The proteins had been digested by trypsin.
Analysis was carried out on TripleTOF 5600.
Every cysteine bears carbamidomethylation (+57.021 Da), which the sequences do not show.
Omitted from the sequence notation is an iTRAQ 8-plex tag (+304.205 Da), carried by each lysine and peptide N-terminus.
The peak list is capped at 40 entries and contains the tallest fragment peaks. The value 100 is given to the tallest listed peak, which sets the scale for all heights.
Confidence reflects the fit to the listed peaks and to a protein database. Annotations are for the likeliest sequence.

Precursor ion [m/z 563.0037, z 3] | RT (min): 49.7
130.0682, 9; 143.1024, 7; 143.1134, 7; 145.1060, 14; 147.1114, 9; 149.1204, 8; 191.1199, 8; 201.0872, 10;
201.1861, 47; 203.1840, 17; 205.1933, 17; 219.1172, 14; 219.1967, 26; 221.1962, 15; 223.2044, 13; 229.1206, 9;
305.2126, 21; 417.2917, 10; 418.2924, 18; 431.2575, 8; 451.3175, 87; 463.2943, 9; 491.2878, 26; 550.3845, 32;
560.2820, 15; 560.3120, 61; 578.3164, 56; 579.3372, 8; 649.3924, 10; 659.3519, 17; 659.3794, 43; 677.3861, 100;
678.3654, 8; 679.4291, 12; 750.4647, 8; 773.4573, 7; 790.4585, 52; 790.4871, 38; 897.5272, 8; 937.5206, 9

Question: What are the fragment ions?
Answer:
451.3175: y1 +K
550.3845: y2 +V
679.4291: y3 +E
750.4647: y4 +A
897.5272: y5 +F
491.2878: b1 +W
578.3164: b2 +S
677.3861: b3 +V
790.4871: b4 +I
560.3120: b2-H2O
659.3794: b3-H2O
463.2943: a1
649.3924: a3
201.0872: AE internal
305.2126: tag ion

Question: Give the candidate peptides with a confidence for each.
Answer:
1. WSVIFAEVK [99%]

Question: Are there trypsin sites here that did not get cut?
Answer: It has none.